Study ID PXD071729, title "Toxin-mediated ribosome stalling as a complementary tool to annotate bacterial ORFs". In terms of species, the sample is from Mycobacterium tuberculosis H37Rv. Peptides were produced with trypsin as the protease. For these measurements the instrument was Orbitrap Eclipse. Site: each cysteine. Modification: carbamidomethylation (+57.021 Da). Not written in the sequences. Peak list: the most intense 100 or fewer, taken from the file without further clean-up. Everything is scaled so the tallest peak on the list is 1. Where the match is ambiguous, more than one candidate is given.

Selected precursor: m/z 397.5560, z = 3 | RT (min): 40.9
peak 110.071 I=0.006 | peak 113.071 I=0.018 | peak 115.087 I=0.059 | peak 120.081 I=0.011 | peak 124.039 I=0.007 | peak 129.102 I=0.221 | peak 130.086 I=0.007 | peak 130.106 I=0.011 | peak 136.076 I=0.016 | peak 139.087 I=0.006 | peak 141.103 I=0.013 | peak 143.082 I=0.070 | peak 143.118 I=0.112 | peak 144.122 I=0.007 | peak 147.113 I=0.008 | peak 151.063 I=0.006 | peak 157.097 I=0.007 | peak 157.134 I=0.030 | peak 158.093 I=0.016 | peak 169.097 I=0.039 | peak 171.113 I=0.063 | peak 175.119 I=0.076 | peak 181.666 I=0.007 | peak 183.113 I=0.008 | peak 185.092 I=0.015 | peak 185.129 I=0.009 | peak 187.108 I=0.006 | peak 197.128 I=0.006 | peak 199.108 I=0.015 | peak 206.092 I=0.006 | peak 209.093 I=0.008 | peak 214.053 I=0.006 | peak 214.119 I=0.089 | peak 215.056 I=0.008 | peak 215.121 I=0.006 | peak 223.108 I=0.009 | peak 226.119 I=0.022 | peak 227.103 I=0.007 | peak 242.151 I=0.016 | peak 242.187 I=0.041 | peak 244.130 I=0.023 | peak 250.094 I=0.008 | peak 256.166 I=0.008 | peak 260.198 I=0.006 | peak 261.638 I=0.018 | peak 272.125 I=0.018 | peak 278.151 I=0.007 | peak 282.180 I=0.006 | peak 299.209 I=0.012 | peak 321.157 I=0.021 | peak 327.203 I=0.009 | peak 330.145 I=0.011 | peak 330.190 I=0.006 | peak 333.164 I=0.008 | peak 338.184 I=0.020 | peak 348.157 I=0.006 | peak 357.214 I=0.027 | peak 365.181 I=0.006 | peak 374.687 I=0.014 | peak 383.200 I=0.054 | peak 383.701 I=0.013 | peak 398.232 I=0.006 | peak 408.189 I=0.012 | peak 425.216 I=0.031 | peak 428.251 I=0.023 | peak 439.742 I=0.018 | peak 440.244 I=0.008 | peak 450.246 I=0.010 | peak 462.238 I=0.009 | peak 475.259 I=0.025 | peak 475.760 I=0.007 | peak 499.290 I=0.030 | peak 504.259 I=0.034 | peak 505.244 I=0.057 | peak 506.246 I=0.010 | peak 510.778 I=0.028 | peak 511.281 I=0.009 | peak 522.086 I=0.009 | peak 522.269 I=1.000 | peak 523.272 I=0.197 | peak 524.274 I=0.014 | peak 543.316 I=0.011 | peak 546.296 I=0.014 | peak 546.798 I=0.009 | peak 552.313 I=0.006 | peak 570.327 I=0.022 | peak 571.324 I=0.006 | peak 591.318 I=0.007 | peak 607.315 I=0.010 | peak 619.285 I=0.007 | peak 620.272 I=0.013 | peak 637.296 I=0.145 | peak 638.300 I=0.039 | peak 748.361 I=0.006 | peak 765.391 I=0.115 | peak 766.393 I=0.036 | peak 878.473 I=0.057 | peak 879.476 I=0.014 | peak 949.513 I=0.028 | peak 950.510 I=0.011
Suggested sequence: VAAALKDPSYR - confident, 99%
PTMs: none
Formula: C53H87N15O16
Error: +0.5 ppm
Bond coverage: 10 of 10
Taxon: Mycobacterium tuberculosis
Measured neutral mass: 1189.646 Da
Order taken from the database: none
Fragment ions: y4 = 522.269 | y4+i = 523.272 | y5 = 637.296 | y6 = 765.391 | a2 = 143.118 | int AAA = 214.119 | y1 = 175.119 | int AA = 143.082 | b2 = 171.113 | int AA-CO = 115.087 | y4-NH3 = 505.244 | y7 = 878.473 | y6^2 = 383.200 | int LK = 242.187 | y5+i = 638.300 | y6+i = 766.393 | y4-H2O = 504.259 | y3 = 425.216 | int AL-CO = 157.134 | y9^2 = 510.778 | y8 = 949.513 | int LKD = 357.214 | y8^2 = 475.259 | int KD = 244.130 | int ALKD = 428.251 | y2-NH3 = 321.157 | y2 = 338.184 | y4^2 = 261.638 | y7^2 = 439.742 | imm(Y) = 136.076 | b3 = 242.151 | y1-NH3 = 158.093 | int PS = 185.092 | y7+i = 879.476 | y4+2i = 524.274 | y6-NH3^2 = 374.687 | y10^2 = 546.296 | y6^2+i = 383.701 | y5-NH3 = 620.272 | y3-NH3 = 408.189 | y8+i = 950.510 | int PSY-H2O = 330.145 | y4-NH3+i = 506.246 | int AL = 185.129 | y9^2+i = 511.281 | y10^2+i = 546.798 | int AAAL = 327.203 | int AAL = 256.166 | y7^2+i = 440.244 | y5-H2O = 619.285 | int PS-CO = 157.097 | y8^2+i = 475.760 | a2+i = 144.122 | y6-NH3 = 748.361 | int AAA+i = 215.121 | int PSY = 348.157